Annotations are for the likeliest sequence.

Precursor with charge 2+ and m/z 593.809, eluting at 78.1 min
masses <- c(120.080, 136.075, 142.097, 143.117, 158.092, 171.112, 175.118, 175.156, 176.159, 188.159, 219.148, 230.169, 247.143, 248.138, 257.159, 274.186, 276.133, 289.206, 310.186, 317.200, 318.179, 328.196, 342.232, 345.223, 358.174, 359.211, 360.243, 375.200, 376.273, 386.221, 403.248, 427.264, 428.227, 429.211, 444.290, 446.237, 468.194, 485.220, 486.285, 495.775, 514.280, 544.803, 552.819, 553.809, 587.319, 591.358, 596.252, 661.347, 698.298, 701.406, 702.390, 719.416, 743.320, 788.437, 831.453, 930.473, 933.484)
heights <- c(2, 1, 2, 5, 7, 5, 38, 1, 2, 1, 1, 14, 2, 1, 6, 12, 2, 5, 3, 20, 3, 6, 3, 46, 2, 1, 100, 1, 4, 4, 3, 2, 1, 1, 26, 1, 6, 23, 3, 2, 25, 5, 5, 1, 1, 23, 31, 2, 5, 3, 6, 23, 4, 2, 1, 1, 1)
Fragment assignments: imm(F) 120.080 | internal VA-CO 143.117 | y1-NH3 158.092 | internal VA 171.112 | y1 175.118 | internal FV-CO 219.148 | tag ion 230.169 | internal FV 247.143 | internal QF-CO 248.138 | y2-NH3 257.159 | y2 274.186 | internal QF 276.133 | a1 289.206 | b1 317.200 | internal FVA 318.179 | y3-NH3 328.196 | y3 345.223 | internal QFV 375.200 | y4-NH3 427.264 | y4 444.290 | internal QFVA 446.237 | b2 468.194 | y5 591.358 | b3 596.252 | y6-NH3 702.390 | y6 719.416 | b4 743.320
Peptide: (+229.16)-SC(+47.98)QFVAVR
Chance of being right: 90%
Close rivals: none
Theoretical neutral mass: 1185.6015 Da
Explained intensity: 59%
Backbone bonds with an ion: 7 of 7
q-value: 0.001
Protein: Bifunctional glutamate/proline--tRNA ligase (EPRS1, P07814)

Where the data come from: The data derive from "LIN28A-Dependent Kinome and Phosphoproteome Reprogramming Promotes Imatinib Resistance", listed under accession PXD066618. This sample is of Homo sapiens origin. Sample details: material: cells; medium: IMDM with GlutaMAX and 10% fetal bovine serum; extract: pSer/pThr phosphopeptides (Ti4+-IMAC). For digestion, trypsin was used. Run on Q Exactive Plus, fragmented with HCD.